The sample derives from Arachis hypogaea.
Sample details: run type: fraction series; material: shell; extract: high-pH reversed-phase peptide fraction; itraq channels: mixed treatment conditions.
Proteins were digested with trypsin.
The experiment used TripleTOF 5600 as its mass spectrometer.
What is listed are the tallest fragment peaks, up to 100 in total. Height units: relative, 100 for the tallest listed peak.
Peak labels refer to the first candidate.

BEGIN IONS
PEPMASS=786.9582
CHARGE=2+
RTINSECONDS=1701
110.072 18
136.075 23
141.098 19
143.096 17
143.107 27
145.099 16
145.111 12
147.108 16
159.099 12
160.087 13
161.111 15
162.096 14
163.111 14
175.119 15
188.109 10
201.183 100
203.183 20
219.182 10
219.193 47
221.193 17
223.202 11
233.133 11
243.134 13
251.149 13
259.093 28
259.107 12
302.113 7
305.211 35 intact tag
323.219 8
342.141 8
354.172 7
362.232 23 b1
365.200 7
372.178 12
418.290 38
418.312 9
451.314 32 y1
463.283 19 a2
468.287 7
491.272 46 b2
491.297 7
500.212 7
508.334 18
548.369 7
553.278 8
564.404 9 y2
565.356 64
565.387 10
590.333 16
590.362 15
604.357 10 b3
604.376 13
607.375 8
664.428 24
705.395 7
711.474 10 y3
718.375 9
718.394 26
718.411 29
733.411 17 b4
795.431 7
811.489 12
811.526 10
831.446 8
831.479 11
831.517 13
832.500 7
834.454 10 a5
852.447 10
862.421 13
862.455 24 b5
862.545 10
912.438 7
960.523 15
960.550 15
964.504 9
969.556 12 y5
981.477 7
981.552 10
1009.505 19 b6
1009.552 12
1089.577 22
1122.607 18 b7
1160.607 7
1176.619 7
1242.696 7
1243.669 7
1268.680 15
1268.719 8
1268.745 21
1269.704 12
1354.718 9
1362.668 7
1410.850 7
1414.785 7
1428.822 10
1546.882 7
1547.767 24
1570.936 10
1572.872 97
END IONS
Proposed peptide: (itraq8)-GEIEEFLK(itraq8)
Assignment confidence: 90%
Formula: C58[13C]14H117N15[15N]2O21; Calculated monoisotopic mass: 1571.9020 Da; Error: -0.1 ppm; Matched intensity: 17%; Bonds covered: 7 of 7; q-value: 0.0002; Residues whose order the peaks leave open: none